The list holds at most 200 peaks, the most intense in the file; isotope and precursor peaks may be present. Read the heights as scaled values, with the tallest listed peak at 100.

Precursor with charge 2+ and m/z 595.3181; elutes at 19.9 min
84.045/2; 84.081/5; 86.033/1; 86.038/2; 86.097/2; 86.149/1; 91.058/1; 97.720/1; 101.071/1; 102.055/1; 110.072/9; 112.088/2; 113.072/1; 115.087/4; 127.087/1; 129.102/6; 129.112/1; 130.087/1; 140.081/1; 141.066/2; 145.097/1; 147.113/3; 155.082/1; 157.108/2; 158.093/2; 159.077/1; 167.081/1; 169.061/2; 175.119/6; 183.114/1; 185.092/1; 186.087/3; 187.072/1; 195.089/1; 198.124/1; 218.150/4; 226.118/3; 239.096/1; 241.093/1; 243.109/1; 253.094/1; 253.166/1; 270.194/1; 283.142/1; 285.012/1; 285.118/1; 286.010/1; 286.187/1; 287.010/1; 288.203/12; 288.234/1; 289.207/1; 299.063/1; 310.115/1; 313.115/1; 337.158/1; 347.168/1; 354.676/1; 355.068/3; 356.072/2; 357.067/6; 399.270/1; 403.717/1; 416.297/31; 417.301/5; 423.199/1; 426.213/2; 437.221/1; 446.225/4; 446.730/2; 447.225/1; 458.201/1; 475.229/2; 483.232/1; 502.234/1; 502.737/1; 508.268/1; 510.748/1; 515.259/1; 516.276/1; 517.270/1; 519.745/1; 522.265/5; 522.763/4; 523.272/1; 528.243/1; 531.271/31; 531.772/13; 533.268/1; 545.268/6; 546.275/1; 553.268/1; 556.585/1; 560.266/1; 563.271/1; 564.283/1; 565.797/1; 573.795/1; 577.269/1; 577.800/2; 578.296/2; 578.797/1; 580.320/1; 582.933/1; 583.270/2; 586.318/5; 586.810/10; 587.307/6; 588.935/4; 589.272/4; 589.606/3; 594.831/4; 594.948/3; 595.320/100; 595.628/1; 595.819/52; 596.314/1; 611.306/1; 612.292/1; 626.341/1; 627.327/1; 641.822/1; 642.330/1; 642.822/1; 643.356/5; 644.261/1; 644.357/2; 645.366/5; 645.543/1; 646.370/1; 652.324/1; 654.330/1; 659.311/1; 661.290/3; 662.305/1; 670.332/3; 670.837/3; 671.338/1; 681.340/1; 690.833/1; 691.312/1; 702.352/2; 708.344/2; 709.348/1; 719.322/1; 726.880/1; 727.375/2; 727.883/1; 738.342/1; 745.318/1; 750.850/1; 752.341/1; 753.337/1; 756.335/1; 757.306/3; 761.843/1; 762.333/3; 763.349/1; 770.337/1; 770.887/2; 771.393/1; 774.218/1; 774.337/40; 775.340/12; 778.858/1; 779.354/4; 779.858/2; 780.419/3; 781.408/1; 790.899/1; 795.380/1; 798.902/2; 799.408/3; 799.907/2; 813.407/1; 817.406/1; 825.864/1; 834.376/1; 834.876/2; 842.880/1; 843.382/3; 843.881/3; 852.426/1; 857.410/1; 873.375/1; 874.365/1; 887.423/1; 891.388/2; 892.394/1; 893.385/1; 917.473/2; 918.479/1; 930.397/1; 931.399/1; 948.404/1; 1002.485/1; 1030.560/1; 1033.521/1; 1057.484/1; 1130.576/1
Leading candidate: RSVSDNDIRK
Estimated probability: 0.90
Theoretical neutral mass: 1188.6211 Da; Matched intensity: 52%; Cleavages seen: 6 of 9; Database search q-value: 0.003; Source protein: Transitional endoplasmic reticulum ATPase (VCP, P55072); Precursor neutral mass: 1188.622 Da
Matched peaks:
mz,ion
147.11,y1
416.30,y3
645.37,y5
1033.52,y9
517.27,y9^2
545.27,b5
659.31,b6
774.34,b7
887.42,b8
522.27,b9^2
129.10,y1-18
130.09,y1-17
286.19,y2-17
399.27,y3-17
508.27,y9-18^2
528.24,b5-17
756.34,b7-18
757.31,b7-17
129.11,a1
586.32,parent-18^2
586.81,parent-17^2
595.32,parent^2
84.08,K-17 immonium
86.10,L/I immonium
112.09,R-17 immonium
417.30,y3+i
522.76,b9^2+i
546.28,b5+i
587.31,parent-17^2+i
595.82,parent^2+i
646.37,y5+i
775.34,b7+i

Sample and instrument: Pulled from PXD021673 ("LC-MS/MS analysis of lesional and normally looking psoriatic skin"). The biological source of the sample is Homo sapiens. Experimental condition: material: healthy skin; clinical group: healthy volunteer. Peptides were produced with trypsin as the protease. Instrument: Q Exactive (fragmentation by HCD).